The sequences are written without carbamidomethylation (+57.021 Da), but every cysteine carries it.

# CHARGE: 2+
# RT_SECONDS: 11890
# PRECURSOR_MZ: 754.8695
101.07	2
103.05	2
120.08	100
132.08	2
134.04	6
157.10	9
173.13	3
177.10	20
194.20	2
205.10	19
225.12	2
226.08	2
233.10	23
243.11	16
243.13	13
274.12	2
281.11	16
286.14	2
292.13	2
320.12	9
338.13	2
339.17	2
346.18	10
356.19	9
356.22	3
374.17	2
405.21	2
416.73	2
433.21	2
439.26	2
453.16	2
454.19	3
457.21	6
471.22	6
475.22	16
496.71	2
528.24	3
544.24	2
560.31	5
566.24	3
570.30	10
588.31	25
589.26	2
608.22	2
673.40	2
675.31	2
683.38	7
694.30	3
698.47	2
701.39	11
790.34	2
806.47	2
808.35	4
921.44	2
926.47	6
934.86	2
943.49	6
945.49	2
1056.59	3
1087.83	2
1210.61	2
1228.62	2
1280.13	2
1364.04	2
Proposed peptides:
  TMLELINQLDGFD - 95%
Molecular formula: C66H105N15O23S | Mass error: +1.1 ppm | Matched intensity: 82% | Bond coverage: 11 of 12 | Residues the ladder does not order: T1-M2
Interpreted peaks: 101.07 (imm. Q); 120.08 (imm. F); 134.04 (y1); 205.10 (a2); 225.12 (internal-LE-18); 233.10 (b2); 243.11 (internal-NQ); 243.13 (internal-LE); 281.11 (y2); 286.14 (internal-LDG); 320.12 (y3-18); 338.13 (y3); 346.18 (b3); 356.19 (internal-INQ); 356.22 (internal-LEL); 374.17 (internal-MLE); 433.21 (internal-LDGF); 453.16 (y4); 457.21 (b4-18); 471.22 (internal-NQLD); 475.22 (b4); 560.31 (a5); 566.24 (y5); 570.30 (b5-18); 588.31 (b5); 673.40 (a6); 683.38 (b6-18); 694.30 (y6); 701.39 (b6); 790.34 (y7-18); 808.35 (y7); 921.44 (y8); 926.47 (b8-17); 943.49 (b8); 1056.59 (b9); 1210.61 (b11-18); 1228.62 (b11)

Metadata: The biological material was derived from Homo sapiens. For these spectra the fragmentation method was HCD.